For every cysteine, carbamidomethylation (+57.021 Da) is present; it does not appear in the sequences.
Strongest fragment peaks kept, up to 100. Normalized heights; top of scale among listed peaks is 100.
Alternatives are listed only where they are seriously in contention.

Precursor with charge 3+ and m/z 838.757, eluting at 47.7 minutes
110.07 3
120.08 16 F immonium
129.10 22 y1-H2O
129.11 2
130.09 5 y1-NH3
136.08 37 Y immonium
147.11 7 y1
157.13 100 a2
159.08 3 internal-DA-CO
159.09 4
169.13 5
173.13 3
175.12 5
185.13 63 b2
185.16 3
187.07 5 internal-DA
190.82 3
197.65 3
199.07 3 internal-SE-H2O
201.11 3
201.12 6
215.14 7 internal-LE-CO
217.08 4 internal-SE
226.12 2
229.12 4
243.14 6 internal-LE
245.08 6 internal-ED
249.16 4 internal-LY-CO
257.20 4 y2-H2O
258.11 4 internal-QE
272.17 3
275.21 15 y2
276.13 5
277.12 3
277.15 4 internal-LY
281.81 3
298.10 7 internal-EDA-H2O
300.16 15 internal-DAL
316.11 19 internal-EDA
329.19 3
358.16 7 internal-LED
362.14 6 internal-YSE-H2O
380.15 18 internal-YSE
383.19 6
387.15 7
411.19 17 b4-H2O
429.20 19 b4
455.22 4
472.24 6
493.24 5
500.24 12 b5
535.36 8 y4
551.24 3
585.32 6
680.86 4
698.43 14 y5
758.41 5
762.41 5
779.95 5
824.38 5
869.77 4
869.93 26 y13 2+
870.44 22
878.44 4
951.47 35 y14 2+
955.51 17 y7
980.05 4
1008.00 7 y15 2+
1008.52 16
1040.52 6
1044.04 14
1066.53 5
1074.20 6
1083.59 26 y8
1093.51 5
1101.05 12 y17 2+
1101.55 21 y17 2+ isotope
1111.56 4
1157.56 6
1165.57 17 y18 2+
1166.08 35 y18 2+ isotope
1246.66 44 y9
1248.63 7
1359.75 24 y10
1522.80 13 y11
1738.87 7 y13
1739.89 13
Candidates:
  ALEDALYSEYLYQEQYFIKK (firm, 99%)
Modified residues: none
Chemical formula: C119H172N24O36
Monoisotopic mass: 2513.2366 Da
Protein match: Cell growth regulator with RING finger domain protein 1 (CGRRF1, Q99675)
Position in protein: 125-144
Species: Homo sapiens
Neutral mass: 2513.249 Da
Order not shown by the fragments: A1-L2, S8-E9, E14-Q15, F17-I18

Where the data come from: Material from Homo sapiens was analysed. Fragmented using HCD.